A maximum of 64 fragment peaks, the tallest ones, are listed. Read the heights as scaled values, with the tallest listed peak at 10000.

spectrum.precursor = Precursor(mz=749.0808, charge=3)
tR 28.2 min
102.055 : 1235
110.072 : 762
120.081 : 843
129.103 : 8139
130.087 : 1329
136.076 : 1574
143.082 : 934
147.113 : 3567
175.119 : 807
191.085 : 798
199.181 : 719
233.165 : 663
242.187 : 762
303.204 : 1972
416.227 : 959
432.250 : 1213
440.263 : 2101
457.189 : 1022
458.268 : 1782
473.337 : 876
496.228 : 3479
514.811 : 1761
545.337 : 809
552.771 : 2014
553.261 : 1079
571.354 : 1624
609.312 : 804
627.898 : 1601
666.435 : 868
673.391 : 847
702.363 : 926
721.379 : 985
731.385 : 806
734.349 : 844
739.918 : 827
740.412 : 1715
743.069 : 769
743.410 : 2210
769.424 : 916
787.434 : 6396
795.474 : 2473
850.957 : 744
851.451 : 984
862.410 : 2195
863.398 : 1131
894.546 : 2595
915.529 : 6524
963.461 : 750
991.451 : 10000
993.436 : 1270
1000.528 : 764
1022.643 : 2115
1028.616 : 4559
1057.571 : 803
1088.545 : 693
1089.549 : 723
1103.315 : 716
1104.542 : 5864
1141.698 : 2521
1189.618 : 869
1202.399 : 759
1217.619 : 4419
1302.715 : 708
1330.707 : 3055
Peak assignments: y1 +K = 147.113, y3 +GV = 303.204, y4 +E = 432.250, y5 +I = 545.337, y6 +Q = 673.391, y7 +N = 787.434, y8 +K = 915.529, y8(2+) = 458.268, y9 +I = 1028.616, y9(2+) = 514.811, y10 +L = 1141.698, y10(2+) = 571.354, y11(2+) +I = 627.898, b6 = 734.349, b8 +GA = 862.410, b9 +E = 991.451, b9(2+) = 496.228, b10 +I = 1104.542, b10(2+) = 552.771, b11 +L = 1217.619, b11(2+) = 609.312, b12 +I = 1330.707, b15(2+) +KNQ = 850.957, b18(2+) +IEG = 1000.528, y1-H2O = 129.103, y1-NH3 = 130.087, y7-H2O = 769.424, a9 = 963.461, a11 = 1189.618, a12 = 1302.715, parent-H2O(3+) = 743.069, parent-NH3(3+) = 743.410, int IK = 242.187, imm E = 102.055, imm Y = 136.076, b15(2+) isotope = 851.451
Peptide call: VYRGEEGAEILIKNQIEGVK (confident, 99%)
PTMs: none | Theoretical neutral mass: 2244.2114 Da | Intensity explained: 74% | Cleavages seen: 13 of 19 | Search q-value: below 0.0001 | Source protein: FeMo cofactor biosynthesis protein NifB (MMP0658, Q6LZH0) | Precursor neutral mass: 2244.221 Da

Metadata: Species in the dataset: Nitratidesulfovibrio vulgaris str. Hildenborough and Methanococcus maripaludis S2. Sample details: treatment: monoculture; material: whole cells; medium: CCMA medium, anaerobic, 37 °C; time: stationary phase. The protein sample was treated with trypsin for digestion. Tandem mass spectra were obtained on Orbitrap Exploris 480 by means of HCD fragmentation.